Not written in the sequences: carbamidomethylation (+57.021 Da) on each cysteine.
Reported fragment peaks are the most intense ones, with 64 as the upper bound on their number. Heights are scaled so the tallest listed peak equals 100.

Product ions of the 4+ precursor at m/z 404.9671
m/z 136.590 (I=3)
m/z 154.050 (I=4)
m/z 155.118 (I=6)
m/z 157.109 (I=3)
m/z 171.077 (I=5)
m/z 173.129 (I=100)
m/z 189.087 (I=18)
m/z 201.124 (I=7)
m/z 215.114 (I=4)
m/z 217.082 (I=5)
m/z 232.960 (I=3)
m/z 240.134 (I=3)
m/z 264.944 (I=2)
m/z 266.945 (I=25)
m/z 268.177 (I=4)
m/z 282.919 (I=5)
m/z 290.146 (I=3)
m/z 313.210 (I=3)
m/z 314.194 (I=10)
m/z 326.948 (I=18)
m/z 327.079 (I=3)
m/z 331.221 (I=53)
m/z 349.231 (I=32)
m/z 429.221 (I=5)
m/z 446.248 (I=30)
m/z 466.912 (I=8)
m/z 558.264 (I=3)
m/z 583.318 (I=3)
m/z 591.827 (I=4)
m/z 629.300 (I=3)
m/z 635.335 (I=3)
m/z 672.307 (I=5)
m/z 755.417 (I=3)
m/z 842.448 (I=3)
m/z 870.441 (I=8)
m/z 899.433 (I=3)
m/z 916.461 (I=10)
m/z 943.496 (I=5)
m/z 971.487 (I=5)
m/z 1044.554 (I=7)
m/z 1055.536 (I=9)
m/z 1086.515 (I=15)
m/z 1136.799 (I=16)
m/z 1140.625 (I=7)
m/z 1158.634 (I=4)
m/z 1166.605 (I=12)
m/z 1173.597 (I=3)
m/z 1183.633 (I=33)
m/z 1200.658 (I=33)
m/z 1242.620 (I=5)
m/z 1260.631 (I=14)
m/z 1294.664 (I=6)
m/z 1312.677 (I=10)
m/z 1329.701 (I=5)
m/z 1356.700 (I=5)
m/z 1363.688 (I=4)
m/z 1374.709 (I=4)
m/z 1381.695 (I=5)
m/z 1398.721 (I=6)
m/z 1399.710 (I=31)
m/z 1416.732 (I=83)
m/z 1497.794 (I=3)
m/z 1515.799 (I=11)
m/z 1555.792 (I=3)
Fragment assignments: 173.129 a2, 1416.732 y11, 331.221 y2, 1183.633 y9-NH3, 1200.658 y9, 1399.710 y11-NH3, 446.248 y3, 189.087 internal-SE-CO, 1515.799 y12, 1312.677 y10-NH3, 916.461 y7, 314.194 y2-NH3, 1055.536 y8-NH3, 201.124 b2, 1398.721 y11-H2O, 1329.701 y10, 217.082 internal-SE, 429.221 y3-NH3, 672.307 y5-NH3, 591.827 y9-H2O 2+, 215.114 y3-NH3 2+, 558.264 y4-NH3, 157.109 y1-H2O, 899.433 y7-NH3, 313.210 y2-H2O, 1497.794 y12-H2O
Possible sequences:
1) TVSEKRVQNEDRR	almost certain
Mods: none | Formula: C64H113N25O24 | Calculated monoisotopic mass: 1615.8390 Da | Precursor error: +0.2 ppm | Bond coverage: 7 of 12

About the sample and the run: The sample is from Caenorhabditis elegans. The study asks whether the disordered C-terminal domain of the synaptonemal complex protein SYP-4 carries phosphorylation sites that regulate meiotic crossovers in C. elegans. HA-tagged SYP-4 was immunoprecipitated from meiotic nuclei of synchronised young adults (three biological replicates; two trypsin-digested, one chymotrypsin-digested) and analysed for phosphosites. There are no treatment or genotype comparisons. Sample conditions: strain: syp-4::ha(ie29); gfp::cosa-1(meIs8); genotype: HA-tagged SYP-4, GFP-tagged COSA-1; material: meiotic nuclei from germline; time: young adult (48 hours after L1); medium: peptone-enriched nematode growth medium with E. coli OP50; treatment: bait: anti-HA antibody (SYP-4::HA); extract: anti-HA immunoprecipitation, in-gel digestion. The digest was prepared with chymotrypsin.